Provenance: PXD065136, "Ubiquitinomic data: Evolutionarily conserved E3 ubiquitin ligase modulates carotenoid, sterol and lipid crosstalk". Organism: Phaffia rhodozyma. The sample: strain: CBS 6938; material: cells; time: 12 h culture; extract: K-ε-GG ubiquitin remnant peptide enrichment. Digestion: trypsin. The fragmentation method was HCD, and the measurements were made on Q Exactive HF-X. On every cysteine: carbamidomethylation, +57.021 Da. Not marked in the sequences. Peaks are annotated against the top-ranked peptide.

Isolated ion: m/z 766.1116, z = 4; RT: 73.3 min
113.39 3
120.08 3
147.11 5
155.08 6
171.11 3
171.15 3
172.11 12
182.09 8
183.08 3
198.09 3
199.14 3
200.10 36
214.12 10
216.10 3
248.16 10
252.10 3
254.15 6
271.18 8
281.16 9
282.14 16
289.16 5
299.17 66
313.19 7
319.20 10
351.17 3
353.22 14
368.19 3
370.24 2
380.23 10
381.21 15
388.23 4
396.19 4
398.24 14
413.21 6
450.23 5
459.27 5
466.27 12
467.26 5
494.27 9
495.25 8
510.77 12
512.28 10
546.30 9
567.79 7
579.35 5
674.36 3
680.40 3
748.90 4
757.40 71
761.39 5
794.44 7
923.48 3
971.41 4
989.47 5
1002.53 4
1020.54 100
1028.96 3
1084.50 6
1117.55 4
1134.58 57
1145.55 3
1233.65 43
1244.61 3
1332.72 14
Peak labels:
m/z 289.16: y3 +GGR
m/z 388.23: y4 +V
m/z 459.27: y5 +A
m/z 546.30: y6 +S
m/z 674.36: y7 +Q
m/z 761.39: y8 +S
m/z 989.47: y20(2+)
m/z 216.10: b2 +SQ
m/z 971.41: b10
m/z 1084.50: b11 +L
m/z 1028.96: b21(2+)
m/z 198.09: b2-18
m/z 120.08: F immonium
Potential peptides: {"SQATHNTSSGLPMFSSHSAAGPFSQSAVGGR": 0.90}
PTMs: none
Calculated mass: 3060.4108 Da
Precursor error: +2.1 ppm
Explained intensity: 8%
Cleavages seen: 10 of 30